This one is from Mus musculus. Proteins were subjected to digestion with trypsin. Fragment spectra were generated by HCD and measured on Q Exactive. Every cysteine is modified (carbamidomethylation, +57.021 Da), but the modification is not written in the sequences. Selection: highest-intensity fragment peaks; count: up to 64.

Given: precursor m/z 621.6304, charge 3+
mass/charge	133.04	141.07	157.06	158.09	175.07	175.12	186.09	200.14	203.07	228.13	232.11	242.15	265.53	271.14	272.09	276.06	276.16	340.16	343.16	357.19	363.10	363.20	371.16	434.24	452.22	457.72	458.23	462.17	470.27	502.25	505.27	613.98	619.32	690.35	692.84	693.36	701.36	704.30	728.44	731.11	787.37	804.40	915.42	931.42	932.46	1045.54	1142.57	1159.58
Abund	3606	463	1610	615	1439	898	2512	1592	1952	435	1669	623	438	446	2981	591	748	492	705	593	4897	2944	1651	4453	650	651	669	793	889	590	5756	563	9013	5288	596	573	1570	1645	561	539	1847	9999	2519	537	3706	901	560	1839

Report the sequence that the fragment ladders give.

The precursor ion (m/z 621.6304, charge 3+) has a neutral mass of 1861.869 Da.

Beginning at water plus a proton (19.018), read the y ions from the C-terminus:
y1 175.12: +156.10 = R
y2 276.16: +101.04 = T
y3 363.20: +87.04 = S
y4 434.24: +71.04 = A
y5 505.27: +71.03 = A
y6 619.32: +114.05 = N
y7 690.35: +71.03 = A
y8 804.40: +114.05 = N
y9 932.46: +128.06 = Q
y10 1045.54: +113.08 = L/I
y11 1159.58: +114.04 = N
Last y -> MH+ (whole peptide): 703.30 = residues left unassigned

b-ion series, N-terminus onward, starting at 1.007 (a proton):
b2 203.07: +202.06 = possibly A + M, or D + S
b3 363.10: +160.03 = C(+57.02)
b4 462.17: +99.07 = V
b(n) 704.30: +242.13 = possibly E + L/I, or K + N
b(n) 931.42: +227.12 = possibly A + R, or L/I + N, or Q + V

Sequence with mass gaps: (202.06 Da)CV(242.13 Da)NLQNANAASTR. Read L as L or I.

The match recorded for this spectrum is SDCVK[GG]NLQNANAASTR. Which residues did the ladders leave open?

202.06: SD, 202.059 by calculation
242.13: K[GG], 242.138 by calculation
Its calculated mass is 1861.870 Da, and the precursor gives 1861.869.

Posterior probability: 99%
Interpreted peaks: 133.04 immonium C(cam), 158.09 y1-17, 175.07 a2, 175.12 y1, 186.09 internal-NA, 200.14 internal-NL-28, 203.07 b2, 228.13 internal-NL, 242.15 internal-LQ, 276.06 internal-DC, 276.16 y2, 357.19 internal-K[GG]N, 363.10 b3, 363.20 y3, 434.24 y4, 457.72 y9-18^2+, 458.23 y9-18^2+ M+1, 462.17 b4, 470.27 internal-K[GG]NL, 502.25 internal-CVK[GG], 505.27 y5, 619.32 y6, 690.35 y7, 692.84 y12-17^2+, 701.36 y12^2+, 704.30 b5, 787.37 y8-17, 804.40 y8, 915.42 y9-17, 931.42 b7, 932.46 y9, 1045.54 y10, 1142.57 y11-17, 1159.58 y11